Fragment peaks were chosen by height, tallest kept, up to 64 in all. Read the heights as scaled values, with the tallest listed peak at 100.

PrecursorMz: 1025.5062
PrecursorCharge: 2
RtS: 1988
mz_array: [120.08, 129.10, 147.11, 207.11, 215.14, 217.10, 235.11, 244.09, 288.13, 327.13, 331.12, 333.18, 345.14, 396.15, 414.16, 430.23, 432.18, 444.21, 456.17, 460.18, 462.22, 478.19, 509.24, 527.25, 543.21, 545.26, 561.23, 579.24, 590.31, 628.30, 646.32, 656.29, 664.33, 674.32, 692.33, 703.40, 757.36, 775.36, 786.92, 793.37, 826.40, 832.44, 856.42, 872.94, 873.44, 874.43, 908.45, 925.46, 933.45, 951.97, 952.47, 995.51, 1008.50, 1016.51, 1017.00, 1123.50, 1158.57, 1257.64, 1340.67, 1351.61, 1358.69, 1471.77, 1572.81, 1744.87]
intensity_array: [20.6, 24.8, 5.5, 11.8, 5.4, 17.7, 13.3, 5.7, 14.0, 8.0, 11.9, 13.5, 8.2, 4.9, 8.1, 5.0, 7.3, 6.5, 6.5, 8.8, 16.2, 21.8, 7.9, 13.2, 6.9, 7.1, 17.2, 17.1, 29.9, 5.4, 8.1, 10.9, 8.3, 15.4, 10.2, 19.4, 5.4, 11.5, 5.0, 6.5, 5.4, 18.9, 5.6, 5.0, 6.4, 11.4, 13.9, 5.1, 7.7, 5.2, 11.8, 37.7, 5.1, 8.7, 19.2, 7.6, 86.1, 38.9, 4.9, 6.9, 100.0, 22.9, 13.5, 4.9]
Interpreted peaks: 120.08 [imm. F]; 129.10 [y1-H2O]; 147.11 [y1]; 207.11 [a2]; 215.14 [internal TI]; 217.10 [b2-H2O]; 235.11 [b2]; 244.09 [internal AGD]; 288.13 [b3-H2O]; 331.12 [internal SAGD]; 333.18 [y3]; 345.14 [internal AGDT]; 444.21 [y4-H2O]; 456.17 [internal YYE]; 460.18 [b5-H2O]; 462.22 [y4]; 478.19 [b5]; 561.23 [b6-H2O]; 579.24 [b6]; 590.31 [y5]; 664.33 [a7]; 674.32 [b7-H2O]; 692.33 [b7]; 703.40 [y6]; 775.36 [b8-H2O]; 786.92 [y13++]; 793.37 [b8]; 832.44 [y7]; 872.94 [y15++]; 873.44 [y15++ M+1]; 874.43 [b9-H2O]; 908.45 [y16++]; 951.97 [y17++]; 995.51 [y8]; 1017.00 [p-NH3++]; 1158.57 [y9]; 1257.64 [y10]; 1340.67 [y11-H2O]; 1358.69 [y11]; 1471.77 [y12]; 1572.81 [y13]; 1744.87 [y15]
Hits:
1. FSAGDTITVYYEIKEGEK | 99%
Mods: none
Theoretical neutral mass: 2048.9943 Da
Error: +1.8 ppm
Bonds covered: 15 of 17
From protein: Large ribosomal subunit protein bL19 (rplS, F0RFA7)
Taxon: Cellulophaga lytica
Measured neutral mass: 2048.998 Da
Order taken from the database: G4-D5, G16-E17

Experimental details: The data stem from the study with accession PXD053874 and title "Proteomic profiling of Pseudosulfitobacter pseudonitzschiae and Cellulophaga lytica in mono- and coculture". The study's record names Cellulophaga lytica and Pseudosulfitobacter pseudonitzschiae. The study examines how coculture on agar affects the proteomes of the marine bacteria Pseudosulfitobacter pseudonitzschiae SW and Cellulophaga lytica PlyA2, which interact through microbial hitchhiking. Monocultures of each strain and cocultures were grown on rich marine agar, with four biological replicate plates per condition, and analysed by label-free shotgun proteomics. Recorded for this sample: material: cells from agar colonies; medium: RMAR agar (1.2% agar). enzyme=trypsin. Note that the data were acquired on Orbitrap Exploris 480 with HCD fragmentation.